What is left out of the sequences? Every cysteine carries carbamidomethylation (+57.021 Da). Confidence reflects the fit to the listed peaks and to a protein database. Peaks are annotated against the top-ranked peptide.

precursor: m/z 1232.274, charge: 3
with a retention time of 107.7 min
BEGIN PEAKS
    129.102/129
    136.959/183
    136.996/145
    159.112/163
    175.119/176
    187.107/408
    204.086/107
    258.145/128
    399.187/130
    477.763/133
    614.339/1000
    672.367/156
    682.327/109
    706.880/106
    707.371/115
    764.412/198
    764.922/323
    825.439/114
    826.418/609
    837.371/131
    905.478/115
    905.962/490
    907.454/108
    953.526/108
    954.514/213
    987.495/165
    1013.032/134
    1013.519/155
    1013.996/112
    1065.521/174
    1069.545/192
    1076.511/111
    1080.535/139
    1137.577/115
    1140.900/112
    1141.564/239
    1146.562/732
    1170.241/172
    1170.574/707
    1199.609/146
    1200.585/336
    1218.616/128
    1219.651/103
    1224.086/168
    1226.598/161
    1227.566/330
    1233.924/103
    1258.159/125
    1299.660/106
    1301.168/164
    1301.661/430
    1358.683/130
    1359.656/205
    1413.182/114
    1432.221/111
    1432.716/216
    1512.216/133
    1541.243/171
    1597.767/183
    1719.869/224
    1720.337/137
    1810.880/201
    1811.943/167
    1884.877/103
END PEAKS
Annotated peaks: y1 (175.119), y5 (614.339), y7 (826.418), y8 (954.514), y8^2 (477.763), y9 (1069.545), y10 (1200.585), y11 (1299.660), y12^2 (706.880), y16 (1810.880), y16^2 (905.962), y17^2 (987.495), y19^2 (1080.535), y22^2 (1258.159), y23^2 (1301.661), y24^2 (1358.683), y25^2 (1432.221), y26^2 (1512.216), y30^3 (1146.562), y31^3 (1170.241), b2 (187.107), b3 (258.145), b7 (672.367), b17 (1884.877), b28^2 (1541.243), y18-H2O^2 (1013.996), a2 (159.112), parent-NH3^3 (1226.598), internal PSVD (399.187), y25^2 iso1 (1432.716)
Candidate peptides:
- SVAPFGLCFNSNKIN(+0.98)AYPSVDLVMDKPN(+0.98)GPVWR | 70%
- SVAPFGLCFN(+0.98)SNKINAYPSVDLVMDKPN(+0.98)GPVWR | 15%
- SVAPFGLCFNSN(+0.98)KINAYPSVDLVMDKPN(+0.98)GPVWR | 15%
Precursor neutral mass: 3693.800 Da

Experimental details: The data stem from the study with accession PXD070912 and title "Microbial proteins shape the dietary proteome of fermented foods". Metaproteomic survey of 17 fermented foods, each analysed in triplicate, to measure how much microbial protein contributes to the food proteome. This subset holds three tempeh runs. Protein digestion was performed with trypsin. Instrument: Orbitrap Exploris 480, HCD.